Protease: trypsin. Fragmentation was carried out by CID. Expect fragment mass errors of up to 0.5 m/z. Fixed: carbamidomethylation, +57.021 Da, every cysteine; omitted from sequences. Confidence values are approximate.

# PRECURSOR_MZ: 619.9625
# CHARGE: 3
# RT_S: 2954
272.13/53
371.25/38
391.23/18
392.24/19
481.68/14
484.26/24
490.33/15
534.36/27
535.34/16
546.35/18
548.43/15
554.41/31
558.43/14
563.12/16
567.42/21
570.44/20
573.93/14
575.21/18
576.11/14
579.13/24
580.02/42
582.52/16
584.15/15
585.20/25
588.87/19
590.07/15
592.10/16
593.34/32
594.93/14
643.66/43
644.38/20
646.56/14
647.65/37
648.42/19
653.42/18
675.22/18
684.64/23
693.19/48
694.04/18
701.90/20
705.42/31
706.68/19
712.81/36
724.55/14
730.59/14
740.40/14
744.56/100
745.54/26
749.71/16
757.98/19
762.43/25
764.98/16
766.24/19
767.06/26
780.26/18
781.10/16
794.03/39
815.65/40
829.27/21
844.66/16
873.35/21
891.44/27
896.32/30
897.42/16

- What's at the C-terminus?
  R, that is, arginine.

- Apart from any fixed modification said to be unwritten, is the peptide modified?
  Yes, the peptide carries formylation on T9.

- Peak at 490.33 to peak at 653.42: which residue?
  The match is tyrosine (Y): gap 163.09, residue mass 163.06.

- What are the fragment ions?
  272.13 y2 | 371.25 y3 | 481.68 y9²⁺ | 484.26 b8²⁺ | 490.33 b4 | 534.36 y4 | 546.35 y10²⁺ | 653.42 b5 | 705.42 y6 | 744.56 b13²⁺ | 762.43 y7 | 794.03 b14²⁺ | 815.65 y14²⁺ | 891.44 y8 | 896.32 b7 | 897.42 b7 M+1

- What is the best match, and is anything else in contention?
  INVYYNEAT[+27.9949]GGNYVPR
Assignment confidence: high, 90%
Alternative assignments: none in contention

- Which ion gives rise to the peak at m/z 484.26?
  The signal at m/z 484.26 corresponds to b8²⁺, namely the first 8 residues (INVYYNEA), charge 2+.

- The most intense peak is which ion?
  The signal at m/z 744.56 corresponds to b13²⁺, namely the first 13 residues (INVYYNEATGGNY), charge 2+.

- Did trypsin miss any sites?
  None were missed.